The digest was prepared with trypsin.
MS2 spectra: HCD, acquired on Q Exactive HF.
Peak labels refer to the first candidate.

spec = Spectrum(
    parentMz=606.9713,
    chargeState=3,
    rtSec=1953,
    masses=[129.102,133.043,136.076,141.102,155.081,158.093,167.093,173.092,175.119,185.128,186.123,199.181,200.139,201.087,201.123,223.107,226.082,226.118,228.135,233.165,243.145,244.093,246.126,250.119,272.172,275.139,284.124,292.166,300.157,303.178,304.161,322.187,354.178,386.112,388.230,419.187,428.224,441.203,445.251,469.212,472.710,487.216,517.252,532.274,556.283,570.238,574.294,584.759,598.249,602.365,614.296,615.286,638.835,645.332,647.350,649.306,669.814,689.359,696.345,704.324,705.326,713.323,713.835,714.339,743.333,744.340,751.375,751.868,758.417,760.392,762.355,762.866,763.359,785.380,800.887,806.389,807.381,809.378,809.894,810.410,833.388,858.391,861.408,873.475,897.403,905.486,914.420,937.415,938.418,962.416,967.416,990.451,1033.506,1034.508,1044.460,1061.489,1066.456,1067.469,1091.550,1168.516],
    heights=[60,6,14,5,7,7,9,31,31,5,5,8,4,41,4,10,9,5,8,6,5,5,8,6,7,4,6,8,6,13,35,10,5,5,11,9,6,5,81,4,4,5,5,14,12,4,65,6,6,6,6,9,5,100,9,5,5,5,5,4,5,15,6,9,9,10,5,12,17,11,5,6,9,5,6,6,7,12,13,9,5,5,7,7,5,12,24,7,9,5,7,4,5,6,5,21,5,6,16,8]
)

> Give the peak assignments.
y1 = 175.119; y4 = 388.230; y5 = 445.251; y6 = 574.294; y7 = 645.332; y8 = 758.417; y9 = 905.486; y11 = 1091.550; y12 2+ = 638.835; y13 2+ = 696.345; b2 = 201.087; b3 = 300.157; b7 = 785.380; b8 = 914.420; b9 = 1061.489; y1-NH3 = 158.093; y5-NH3 = 428.224; y6-H2O = 556.283; y14-H2O 2+ = 751.375; y14-NH3 2+ = 751.868; b8-NH3 = 897.403; b9-NH3 = 1044.460; a2 = 173.092; int(LA) = 185.128; int(VQ-CO) = 200.139; int(VQ) = 228.135; int(K[+57.0215]G) = 243.145; int(QD) = 244.093; int(DK[+57.0215]GE) = 487.216

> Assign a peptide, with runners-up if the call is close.
AEVQDK[+57.0215]GEFLAEGGGVR
Conf.: 85%

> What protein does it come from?
Fibrinogen alpha chain (FGA, P14460), residues 1 to 17; it is shared, with other genes numbering 15.

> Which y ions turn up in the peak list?
y1, y4, y5, y6, y7, y8, y9, y11, y12 and y13.

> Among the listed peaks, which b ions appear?
b2, b3, b7, b8 and b9.